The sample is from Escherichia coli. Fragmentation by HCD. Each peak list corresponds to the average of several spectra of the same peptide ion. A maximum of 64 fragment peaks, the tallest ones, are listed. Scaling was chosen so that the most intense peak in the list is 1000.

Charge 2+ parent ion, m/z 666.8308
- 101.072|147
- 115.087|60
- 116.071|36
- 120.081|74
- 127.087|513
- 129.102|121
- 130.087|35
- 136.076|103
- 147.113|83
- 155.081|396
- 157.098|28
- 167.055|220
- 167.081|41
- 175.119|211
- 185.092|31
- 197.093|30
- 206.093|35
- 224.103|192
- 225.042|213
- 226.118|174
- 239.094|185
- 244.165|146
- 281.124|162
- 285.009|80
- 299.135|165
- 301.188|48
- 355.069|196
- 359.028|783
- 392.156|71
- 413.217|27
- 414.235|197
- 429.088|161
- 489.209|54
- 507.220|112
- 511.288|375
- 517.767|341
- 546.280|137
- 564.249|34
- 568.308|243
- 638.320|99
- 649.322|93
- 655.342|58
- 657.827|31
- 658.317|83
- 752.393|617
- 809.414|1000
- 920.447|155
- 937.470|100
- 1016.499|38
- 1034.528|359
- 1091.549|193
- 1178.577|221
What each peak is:
| m/z | ion |
|---|---|
| 147.113 | y1 |
| 244.165 | y2 |
| 414.235 | y4 |
| 511.288 | y5 |
| 568.308 | y6 |
| 655.342 | y7 |
| 752.393 | y8 |
| 809.414 | y9 |
| 937.470 | y10 |
| 1034.528 | y11 |
| 517.767 | y11++ |
| 1091.549 | y12 |
| 546.280 | y12++ |
| 1178.577 | y13 |
| 638.320 | y14++ |
| 155.081 | b2 |
| 299.135 | b4 |
| 129.102 | y1-H2O |
| 130.087 | y1-NH3 |
| 920.447 | y10-NH3 |
| 224.103 | b3-H2O |
| 281.124 | b4-H2O |
| 507.220 | b6-NH3 |
| 127.087 | a2 |
| 657.827 | parent-H2O++ |
| 658.317 | parent-NH3++ |
| 157.098 | int. PS-CO |
| 167.081 | int. PS-H2O |
| 185.092 | int. PS |
| 226.118 | int. PQ |
| 101.072 | Q immonium |
First choice: GPSGPQGPSGPPG[Oxidation]PK
Certainty: 99%
Elemental formula: C57H89N17O20; Share of listed intensity explained: 70%; Bonds covered: 13 of 14